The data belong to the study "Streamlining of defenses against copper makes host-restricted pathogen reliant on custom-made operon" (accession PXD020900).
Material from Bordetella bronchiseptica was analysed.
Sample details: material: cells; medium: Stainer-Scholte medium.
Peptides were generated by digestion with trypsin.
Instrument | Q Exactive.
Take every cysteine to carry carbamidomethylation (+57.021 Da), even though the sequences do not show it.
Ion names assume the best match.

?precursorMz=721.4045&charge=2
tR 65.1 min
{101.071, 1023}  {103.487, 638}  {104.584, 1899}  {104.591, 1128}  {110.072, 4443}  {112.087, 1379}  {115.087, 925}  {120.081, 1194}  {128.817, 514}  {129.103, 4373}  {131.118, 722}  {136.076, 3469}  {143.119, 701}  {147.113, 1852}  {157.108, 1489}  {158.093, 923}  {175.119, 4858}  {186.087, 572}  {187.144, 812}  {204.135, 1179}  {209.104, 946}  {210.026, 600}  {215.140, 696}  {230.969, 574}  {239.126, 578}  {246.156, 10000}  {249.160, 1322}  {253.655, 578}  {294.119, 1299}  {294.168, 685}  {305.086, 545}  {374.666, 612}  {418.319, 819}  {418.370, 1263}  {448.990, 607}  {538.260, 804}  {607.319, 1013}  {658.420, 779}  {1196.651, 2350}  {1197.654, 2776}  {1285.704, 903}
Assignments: {"Imm-Q": 101.071, "Imm-H": 110.072, "Imm-R-NH3": 112.087, "y1-H2O": 157.108, "y1-NH3": 158.093, "y1": 175.119, "y2": 246.156, "b2": 294.168, "y5-NH3": 538.260, "b11": 1196.651, "b11+i": 1197.654, "y12": 1285.704}
Suggested sequence: RHPVGVQLPPDAR
Match confidence: 90%
Formula: C63H104N22O17 | Theoretical neutral mass: 1440.7950 Da | Precursor error: -0.4 ppm | Explained intensity: 50% | Backbone bonds with an ion: 4 of 12 | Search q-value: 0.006